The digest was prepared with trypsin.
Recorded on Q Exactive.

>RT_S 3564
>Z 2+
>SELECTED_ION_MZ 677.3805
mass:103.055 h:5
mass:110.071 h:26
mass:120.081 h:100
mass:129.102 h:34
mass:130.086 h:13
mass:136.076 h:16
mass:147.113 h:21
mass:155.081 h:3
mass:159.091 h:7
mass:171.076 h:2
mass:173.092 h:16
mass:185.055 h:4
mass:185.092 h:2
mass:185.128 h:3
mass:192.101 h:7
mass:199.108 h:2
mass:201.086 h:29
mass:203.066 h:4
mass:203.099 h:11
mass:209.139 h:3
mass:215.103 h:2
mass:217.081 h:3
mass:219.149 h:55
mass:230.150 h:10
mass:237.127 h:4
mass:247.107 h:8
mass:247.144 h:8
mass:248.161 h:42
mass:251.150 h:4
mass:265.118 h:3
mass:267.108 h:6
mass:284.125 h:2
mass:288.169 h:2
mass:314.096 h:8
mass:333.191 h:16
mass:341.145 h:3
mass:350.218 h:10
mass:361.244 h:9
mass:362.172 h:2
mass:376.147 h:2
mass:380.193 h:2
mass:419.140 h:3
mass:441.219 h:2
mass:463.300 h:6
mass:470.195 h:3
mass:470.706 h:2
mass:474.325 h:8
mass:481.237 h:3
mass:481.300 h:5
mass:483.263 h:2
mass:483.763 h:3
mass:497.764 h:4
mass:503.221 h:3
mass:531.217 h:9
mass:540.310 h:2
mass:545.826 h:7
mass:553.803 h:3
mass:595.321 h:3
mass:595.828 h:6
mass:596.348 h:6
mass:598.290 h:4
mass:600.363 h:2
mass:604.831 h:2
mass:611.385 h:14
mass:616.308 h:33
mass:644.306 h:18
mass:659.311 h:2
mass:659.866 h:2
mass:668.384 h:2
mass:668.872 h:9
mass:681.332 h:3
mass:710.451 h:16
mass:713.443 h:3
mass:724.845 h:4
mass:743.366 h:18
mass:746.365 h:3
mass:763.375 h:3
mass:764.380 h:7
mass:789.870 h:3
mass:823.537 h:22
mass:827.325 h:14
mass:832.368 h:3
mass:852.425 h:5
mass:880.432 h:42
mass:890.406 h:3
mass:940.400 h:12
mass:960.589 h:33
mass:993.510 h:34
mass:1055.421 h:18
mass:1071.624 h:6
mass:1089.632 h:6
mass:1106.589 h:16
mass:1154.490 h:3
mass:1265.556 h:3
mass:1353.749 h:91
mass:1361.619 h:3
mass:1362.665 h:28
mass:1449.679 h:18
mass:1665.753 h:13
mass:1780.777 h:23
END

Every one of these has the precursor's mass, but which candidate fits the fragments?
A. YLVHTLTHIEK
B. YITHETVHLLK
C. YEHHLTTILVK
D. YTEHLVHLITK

Answer: D
Matched b and y fragment ions: 2 for A, 3 for B, 1 for C and 17 for D.

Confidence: 0.99
Peak labels: 1353.749 [prec] | 880.432 [b7] | 248.161 [y2] | 129.102 [y1-H2O] | 993.510 [b8] | 616.308 [a5] | 960.589 [y8] | 110.071 [immonium H] | 823.537 [y7] | 147.113 [y1] | 743.366 [b6] | 644.306 [b5] | 136.076 [immonium Y] | 1106.589 [b9] | 710.451 [y6] | 611.385 [y5] | 130.086 [y1-NH3] | 350.218 [int(HLV)] | 230.150 [y2-H2O] | 668.872 [prec-NH3++] | 531.217 [b4] | 361.244 [y3] | 474.325 [y4] | 247.107 [b2-H2O] | 1089.632 [y9] | 463.300 [int(LVHL)] | 1071.624 [y9-H2O] | 237.127 [a2] | 553.803 [b9++] | 265.118 [b2] | 595.321 [b10-H2O++] | 481.237 [int(TEHL)] | 503.221 [a4] | 376.147 [b3-H2O] | 668.384 [prec-H2O++] | 380.193 [int(EHL)]